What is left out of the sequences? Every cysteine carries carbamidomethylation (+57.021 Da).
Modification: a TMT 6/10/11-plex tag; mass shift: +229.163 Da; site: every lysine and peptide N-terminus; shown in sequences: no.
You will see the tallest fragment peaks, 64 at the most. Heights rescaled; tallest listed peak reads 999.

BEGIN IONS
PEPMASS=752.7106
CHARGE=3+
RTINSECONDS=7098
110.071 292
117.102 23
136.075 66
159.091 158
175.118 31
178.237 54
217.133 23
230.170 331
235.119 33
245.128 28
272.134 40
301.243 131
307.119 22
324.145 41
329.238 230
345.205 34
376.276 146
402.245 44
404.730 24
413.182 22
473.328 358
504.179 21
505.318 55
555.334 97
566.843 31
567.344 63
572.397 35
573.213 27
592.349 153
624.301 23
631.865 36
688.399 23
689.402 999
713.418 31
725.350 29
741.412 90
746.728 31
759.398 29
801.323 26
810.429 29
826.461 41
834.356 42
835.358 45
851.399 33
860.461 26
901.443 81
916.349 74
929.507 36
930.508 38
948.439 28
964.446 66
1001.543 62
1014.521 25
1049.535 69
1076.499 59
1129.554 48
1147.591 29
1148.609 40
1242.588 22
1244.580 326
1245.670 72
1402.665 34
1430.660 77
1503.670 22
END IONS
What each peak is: 689.402 -> y4 | 230.170 -> tag ion | 1244.580 -> b8 | 110.071 -> imm. H | 329.238 -> b1 | 159.091 -> imm. W | 592.349 -> y3 | 376.276 -> y1 | 301.243 -> a1 | 555.334 -> b3 | 741.412 -> b4 | 901.443 -> b5 | 1430.660 -> b9 | 964.446 -> y13^2 | 505.318 -> y2 | 1129.554 -> b7 | 324.145 -> int. WH | 826.461 -> y5 | 1402.665 -> a9 | 345.205 -> y4^2 | 235.119 -> int. HP | 851.399 -> y11^2 | 713.418 -> a4 | 573.213 -> int. PEWC | 801.323 -> int. PEWCLD | 1014.521 -> b6 | 404.730 -> y5-H2O^2 | 413.182 -> int. PEW | 1242.588 -> y8 | 504.179 -> int. CLDD
Candidate: VPEWCLDDWHPSEK (near certain)
Mods: only the fixed ones
Calculated mass: 2255.1087 Da
Matched intensity: 69%
Bond coverage: 12 of 13
Protein: NADH dehydrogenase [ubiquinone] 1 beta subcomplex subunit 9 (NDUFB9, A0ABI7YNV7)
Taxon: Felis catus
Precursor neutral mass: 2255.110 Da
Order not fixed by the main ion series: P2-E3

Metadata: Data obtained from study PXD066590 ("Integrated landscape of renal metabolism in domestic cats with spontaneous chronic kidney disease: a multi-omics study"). Organism(s): Felis catus. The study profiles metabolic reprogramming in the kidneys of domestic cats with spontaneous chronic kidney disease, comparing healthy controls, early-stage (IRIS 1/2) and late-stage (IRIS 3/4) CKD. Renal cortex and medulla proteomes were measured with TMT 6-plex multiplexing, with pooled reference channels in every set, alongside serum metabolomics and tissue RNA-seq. Sample details: material: kidney medulla. Digestion protease: trypsin. Tandem mass spectra were obtained on Orbitrap Fusion Lumos.